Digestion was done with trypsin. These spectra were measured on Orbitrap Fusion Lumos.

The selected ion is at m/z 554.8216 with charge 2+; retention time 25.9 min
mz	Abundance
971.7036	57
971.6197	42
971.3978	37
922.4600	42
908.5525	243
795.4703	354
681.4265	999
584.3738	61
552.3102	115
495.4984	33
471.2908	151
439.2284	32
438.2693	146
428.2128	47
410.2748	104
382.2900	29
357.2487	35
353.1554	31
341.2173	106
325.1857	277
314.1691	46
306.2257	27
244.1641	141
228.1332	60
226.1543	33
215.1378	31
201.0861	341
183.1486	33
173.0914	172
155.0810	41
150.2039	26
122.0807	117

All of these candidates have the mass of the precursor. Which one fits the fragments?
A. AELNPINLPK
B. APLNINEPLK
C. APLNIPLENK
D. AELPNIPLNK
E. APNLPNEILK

Option: A; peptide: AELNPINLPK. Looking at matched b and y ions, we get 11 for A, 1 for B, 0 for C, 6 for D and 0 for E.

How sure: 99%
Peak annotations: 173.0914 a(2), 201.0861 b(2), 226.1543 y(2)-H2O, 228.1332 LN internal, 244.1641 y(2), 314.1691 b(3), 325.1857 LNP internal, 341.2173 y(6) 2+, 357.2487 y(3), 428.2128 b(4), 438.2693 LNPI internal, 439.2284 NPIN internal, 471.2908 y(4), 584.3738 y(5), 681.4265 y(6), 795.4703 y(7), 908.5525 y(8)